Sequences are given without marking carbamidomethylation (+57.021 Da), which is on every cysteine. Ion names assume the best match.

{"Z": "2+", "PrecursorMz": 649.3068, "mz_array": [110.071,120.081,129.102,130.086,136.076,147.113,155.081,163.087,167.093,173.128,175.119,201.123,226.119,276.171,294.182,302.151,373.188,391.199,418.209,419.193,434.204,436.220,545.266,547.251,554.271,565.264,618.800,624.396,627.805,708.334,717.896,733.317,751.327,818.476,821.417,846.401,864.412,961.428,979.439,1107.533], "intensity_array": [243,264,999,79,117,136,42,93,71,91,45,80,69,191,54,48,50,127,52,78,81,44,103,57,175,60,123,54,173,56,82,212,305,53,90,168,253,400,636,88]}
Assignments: -
Best hit: no reliable match
Precursor neutral mass: 1296.599 Da

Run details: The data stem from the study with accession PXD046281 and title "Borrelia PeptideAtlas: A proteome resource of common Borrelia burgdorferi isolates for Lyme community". The sample material stems from Borreliella burgdorferi. Recorded for this sample: run type: fraction series; strain: B31-5A4; extract: total proteome, high pH reversed-phase fractionation; fraction: fraction 11.